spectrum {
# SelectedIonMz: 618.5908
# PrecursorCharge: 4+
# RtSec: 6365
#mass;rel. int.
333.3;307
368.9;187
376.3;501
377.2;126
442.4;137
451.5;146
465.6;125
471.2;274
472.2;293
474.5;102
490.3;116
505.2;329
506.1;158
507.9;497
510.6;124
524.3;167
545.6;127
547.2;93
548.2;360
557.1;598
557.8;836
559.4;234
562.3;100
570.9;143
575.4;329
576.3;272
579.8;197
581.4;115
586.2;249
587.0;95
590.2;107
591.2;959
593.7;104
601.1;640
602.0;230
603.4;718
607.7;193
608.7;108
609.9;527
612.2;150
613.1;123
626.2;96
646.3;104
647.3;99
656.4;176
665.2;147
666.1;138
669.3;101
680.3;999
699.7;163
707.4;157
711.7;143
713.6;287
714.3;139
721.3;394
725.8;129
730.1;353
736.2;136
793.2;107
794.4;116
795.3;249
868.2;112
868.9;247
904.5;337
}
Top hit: (tmt)-ALGFPEGLVIQAYFAC(cam)EK(tmt) (prob. 45%) / (tmt)-ALGFPEGLVLQAYFAC(cam)EK(tmt) (prob. 45%)
The I/L forms fit the peaks equally well.
Neutral mass: 2470.334 Da
Ion assignments, assuming the first: 333.3 -> y3++; 376.3 -> y1+; 377.2 -> y1+ iso1; 471.2 -> b3+; 505.2 -> y2+; 557.1 -> b9++; 665.2 -> y3+; 680.3 -> y9++; 713.6 -> b12++; 736.2 -> y4+; 904.5 -> b15++

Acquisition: The sample was obtained from Mus musculus. Cleavage enzyme: trypsin. For these spectra the fragmentation method was CID. Fragments were measured at unit resolution, so match them within 0.5 m/z.